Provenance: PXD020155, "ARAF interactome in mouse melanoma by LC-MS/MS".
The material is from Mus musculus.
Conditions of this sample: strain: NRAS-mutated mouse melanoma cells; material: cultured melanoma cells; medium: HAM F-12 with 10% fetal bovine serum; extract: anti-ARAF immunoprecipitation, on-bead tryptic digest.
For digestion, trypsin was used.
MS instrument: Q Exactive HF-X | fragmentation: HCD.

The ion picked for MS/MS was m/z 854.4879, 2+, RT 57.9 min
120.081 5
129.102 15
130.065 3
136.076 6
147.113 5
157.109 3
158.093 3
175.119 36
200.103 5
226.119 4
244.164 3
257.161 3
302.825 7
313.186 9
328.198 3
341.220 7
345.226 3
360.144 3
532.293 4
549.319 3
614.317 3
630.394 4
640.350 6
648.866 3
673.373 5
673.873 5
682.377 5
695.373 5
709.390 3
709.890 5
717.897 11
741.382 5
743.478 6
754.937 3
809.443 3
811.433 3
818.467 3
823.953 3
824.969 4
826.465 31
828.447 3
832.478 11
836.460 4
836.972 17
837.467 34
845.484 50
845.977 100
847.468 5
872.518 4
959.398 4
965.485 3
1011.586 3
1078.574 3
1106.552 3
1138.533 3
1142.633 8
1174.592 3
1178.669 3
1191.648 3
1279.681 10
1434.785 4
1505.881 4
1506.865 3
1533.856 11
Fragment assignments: 175.119 y1 +R, 345.226 y3 +AV, 630.394 y6 +LTA, 743.478 y7 +L, 872.518 y8 +E, 648.866 y11^2 +HMR, 754.937 y13^2 +LV, 200.103 b2 +QA, 313.186 b3 +L, 549.319 b5 +VH, 836.460 b7 +MR, 965.485 b8 +E, 1078.574 b9 +L, 1191.648 b10 +L, 682.377 b12^2 +TA, 1434.785 b13 +A, 717.897 b13^2, 1533.856 b14 +V, 157.109 y1-H2O, 158.093 y1-NH3, 257.161 y2-NH3, 328.198 y3-NH3, 1011.586 y9-NH3, 1142.633 y10-NH3, 1279.681 y11-NH3, 640.350 y11-NH3^2, 532.293 b5-NH3, 673.373 b12-H2O^2, 673.873 b12-NH3^2, 709.390 b13-NH3^2, 845.484 precursor-H2O^2, 845.977 precursor-NH3^2
Proposed peptide: QALVHMRELLTAAVR [0.99]
Elemental formula: C74H130N24O20S
Precursor mass error: -0.1 ppm
Matched intensity: 60%
From protein: HECT domain E3 ubiquitin protein ligase 4 (Hectd4, E9Q2E4)
Species: Mus musculus
Precursor neutral mass: 1706.961 Da